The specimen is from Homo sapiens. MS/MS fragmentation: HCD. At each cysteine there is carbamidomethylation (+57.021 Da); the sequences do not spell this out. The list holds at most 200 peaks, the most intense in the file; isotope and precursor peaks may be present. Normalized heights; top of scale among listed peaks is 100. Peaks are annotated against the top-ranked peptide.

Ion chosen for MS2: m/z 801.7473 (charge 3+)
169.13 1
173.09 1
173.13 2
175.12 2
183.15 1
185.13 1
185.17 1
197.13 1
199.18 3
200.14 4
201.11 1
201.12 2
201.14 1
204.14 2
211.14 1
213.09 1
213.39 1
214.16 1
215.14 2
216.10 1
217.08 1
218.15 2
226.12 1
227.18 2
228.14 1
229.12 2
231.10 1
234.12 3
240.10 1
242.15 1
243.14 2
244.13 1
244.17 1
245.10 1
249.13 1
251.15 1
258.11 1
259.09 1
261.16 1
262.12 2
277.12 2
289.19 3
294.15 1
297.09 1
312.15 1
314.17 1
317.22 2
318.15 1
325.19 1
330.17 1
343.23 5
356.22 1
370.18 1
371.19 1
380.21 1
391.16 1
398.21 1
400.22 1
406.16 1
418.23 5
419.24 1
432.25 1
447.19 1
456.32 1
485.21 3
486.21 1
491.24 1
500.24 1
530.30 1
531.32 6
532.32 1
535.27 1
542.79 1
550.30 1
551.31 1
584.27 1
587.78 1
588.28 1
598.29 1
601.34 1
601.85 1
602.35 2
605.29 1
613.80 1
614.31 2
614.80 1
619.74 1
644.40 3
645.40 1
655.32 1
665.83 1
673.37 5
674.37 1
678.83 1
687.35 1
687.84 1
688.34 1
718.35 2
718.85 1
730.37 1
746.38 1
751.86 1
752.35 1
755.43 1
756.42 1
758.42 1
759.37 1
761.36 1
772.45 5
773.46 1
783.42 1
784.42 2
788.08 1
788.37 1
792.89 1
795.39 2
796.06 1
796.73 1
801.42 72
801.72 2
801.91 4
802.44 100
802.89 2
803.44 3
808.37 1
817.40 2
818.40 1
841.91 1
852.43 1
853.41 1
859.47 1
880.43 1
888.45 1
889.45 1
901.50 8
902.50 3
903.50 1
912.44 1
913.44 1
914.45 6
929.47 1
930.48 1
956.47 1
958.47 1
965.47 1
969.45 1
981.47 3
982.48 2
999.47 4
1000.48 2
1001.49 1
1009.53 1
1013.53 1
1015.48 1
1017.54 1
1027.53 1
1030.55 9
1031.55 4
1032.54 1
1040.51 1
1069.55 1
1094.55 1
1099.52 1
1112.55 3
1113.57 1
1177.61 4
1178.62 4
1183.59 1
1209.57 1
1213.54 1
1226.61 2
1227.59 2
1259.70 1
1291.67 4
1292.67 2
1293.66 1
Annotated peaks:
| m/z | ion |
|---|---|
| 218.15 | y2 |
| 289.19 | y3 |
| 418.23 | y4 |
| 531.32 | y5 |
| 644.40 | y6 |
| 772.45 | y7 |
| 901.50 | y8 |
| 1030.55 | y9 |
| 1177.61 | y10 |
| 1291.67 | y11 |
| 746.38 | y13++ |
| 912.44 | b8 |
| 999.47 | b9 |
| 500.24 | b9++ |
| 1112.55 | b10 |
| 1226.61 | b11 |
| 613.80 | b11++ |
| 687.35 | b12++ |
| 751.86 | b13++ |
| 200.14 | y2-H2O |
| 201.12 | y2-NH3 |
| 400.22 | y4-H2O |
| 201.11 | y4-NH3++ |
| 755.43 | y7-NH3 |
| 1013.53 | y9-NH3 |
| 226.12 | b2-NH3 |
| 981.47 | b9-H2O |
| 491.24 | b9-H2O++ |
| 1094.55 | b10-H2O |
| 1209.57 | b11-NH3 |
| 605.29 | b11-NH3++ |
| 678.83 | b12-NH3++ |
| 796.06 | precursor-NH3+++ |
| 199.18 | internal IL-CO |
| 214.16 | internal QI-CO |
| 215.14 | internal LE-CO |
| 217.08 | internal ES |
| 227.18 | internal IL |
| 228.14 | internal LN |
| 231.10 | internal EE-CO |
| 234.12 | internal NF-CO |
| 240.10 | internal EQ-H2O |
| 242.15 | internal QI |
| 243.14 | internal LE |
| 258.11 | internal EQ |
| 259.09 | internal EE |
| 262.12 | internal NF |
| 371.19 | internal EQI |
| 391.16 | internal NFE |
| 406.16 | internal FEE |
| 201.14 | y2-H2O isotope |
| 419.24 | y4 isotope |
| 532.32 | y5 isotope |
| 645.40 | y6 isotope |
| 687.84 | b12++ isotope |
| 773.46 | y7 isotope |
| 902.50 | y8 isotope |
| 903.50 | y8 2nd isotope |
| 913.44 | b8 isotope |
| 982.48 | b9-H2O isotope |
| 1031.55 | y9 isotope |
| 1178.62 | y10 isotope |
| 1292.67 | y11 isotope |
ID: [+43.0058]-AKPKEADESLNFEEQILEAAK
Confidence: 98%
PTMs: carbamylation on the N-terminus | Theoretical neutral mass: 2402.1965 Da | Error: +9.8 ppm | Cleavages seen: 12 of 20 | From protein: Talin-1 (TLN1, Q9Y490) | Species: Homo sapiens | Precursor neutral mass: 2402.220 Da | Order not fixed by the main ion series: A1-E8, A20-K21